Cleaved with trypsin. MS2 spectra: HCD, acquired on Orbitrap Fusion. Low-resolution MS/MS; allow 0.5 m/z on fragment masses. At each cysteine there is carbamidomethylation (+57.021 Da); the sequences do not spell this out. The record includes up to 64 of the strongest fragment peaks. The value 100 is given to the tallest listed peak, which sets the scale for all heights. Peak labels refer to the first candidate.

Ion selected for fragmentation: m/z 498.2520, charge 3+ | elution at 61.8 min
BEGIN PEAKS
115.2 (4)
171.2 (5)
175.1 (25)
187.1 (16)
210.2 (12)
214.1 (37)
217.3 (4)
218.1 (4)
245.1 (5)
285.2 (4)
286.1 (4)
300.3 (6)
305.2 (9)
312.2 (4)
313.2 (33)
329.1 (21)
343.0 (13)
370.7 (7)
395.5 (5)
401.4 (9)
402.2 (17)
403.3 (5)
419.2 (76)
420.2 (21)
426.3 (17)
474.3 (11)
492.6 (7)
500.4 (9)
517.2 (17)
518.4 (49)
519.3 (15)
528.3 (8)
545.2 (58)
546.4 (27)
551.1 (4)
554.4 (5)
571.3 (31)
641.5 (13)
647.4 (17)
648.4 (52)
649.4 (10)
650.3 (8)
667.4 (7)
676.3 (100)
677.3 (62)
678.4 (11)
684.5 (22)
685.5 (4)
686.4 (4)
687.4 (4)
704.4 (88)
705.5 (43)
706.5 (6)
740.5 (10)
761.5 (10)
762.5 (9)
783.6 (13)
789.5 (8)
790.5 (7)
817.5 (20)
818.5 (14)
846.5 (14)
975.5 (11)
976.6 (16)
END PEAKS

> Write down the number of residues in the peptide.
Peptide length = 13 residues.

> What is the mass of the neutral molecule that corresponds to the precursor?
Neutral mass: 1491.734 Da; formula: (m/z − 1.00728) × 3.

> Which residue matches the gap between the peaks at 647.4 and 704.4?
The distance between the peaks is 57.0, which fits the residue mass of glycine (G), 57.0.

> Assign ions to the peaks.
* 676.3 = b6
* 704.4 = y6
* 419.2 = y3
* 545.2 = b5
* 518.4 = y4
* 705.5 = y6 iso1
* 214.1 = b2
* 546.4 = b5 iso1
* 175.1 = y1
* 420.2 = y3 iso1
* 817.5 = y7
* 517.2 = a5
* 647.4 = y5
* 402.2 = y3-NH3
* 519.3 = y4 iso1
* 846.5 = b8
* 210.2 = y3²⁺
* 474.3 = b4
* 975.5 = b9
* 305.2 = y2-NH3
* 500.4 = y4-H2O
* 789.5 = b7
* 403.3 = y3-NH3 iso1

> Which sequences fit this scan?
RGEMAMLGEVPFR
Chance of being right: 0.99

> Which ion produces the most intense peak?
What appears at m/z 676.3 is b6, namely the first 6 residues (RGEMAM), charge 1+.

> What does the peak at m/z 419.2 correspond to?
Identity of m/z 419.2: y3 - the last 3 residues (PFR), charge 1+.